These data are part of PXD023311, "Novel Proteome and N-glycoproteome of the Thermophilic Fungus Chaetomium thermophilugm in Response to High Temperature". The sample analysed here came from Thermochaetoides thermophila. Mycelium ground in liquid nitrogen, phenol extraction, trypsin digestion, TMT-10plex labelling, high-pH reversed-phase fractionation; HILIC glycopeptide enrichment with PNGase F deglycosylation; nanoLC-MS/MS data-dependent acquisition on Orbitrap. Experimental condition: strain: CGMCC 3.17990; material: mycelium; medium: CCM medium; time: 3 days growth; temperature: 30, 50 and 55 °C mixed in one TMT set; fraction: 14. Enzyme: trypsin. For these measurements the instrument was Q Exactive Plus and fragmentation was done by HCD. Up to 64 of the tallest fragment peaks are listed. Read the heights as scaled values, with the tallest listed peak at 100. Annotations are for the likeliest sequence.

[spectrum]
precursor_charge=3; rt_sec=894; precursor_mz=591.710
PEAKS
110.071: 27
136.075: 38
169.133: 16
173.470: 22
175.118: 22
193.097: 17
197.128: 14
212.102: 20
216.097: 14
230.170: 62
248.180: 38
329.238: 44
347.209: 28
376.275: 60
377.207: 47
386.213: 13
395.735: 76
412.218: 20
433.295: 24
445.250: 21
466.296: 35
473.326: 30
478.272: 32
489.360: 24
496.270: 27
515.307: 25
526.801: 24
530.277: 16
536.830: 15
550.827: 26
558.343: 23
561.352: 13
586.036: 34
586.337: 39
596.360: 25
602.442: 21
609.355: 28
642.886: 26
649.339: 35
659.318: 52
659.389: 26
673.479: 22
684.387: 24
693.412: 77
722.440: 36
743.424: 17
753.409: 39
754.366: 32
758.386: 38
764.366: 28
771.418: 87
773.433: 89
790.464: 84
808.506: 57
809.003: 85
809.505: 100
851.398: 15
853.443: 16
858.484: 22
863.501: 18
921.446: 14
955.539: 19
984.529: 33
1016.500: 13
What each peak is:
  376.28 y1
  489.36 y2
  602.44 y3
  673.48 y4
  515.31 b5(2+)
  550.83 b6(2+)
  642.89 b8(2+)
  586.04 prec-NH3(3+)
  230.17 whole tag
Best candidate: (tmt)-AK(tmt)EQNAALLK(tmt)
Probability correct: 0.90
Modified residues: a TMT 6/10/11-plex tag on the N-terminus, a TMT 6/10/11-plex tag on K2 and a TMT 6/10/11-plex tag on K10
Molecular formula: C71[13C]12H144N17[15N]3O21
Precursor neutral mass: 1772.108 Da
Stretches of unproven order: A1-N5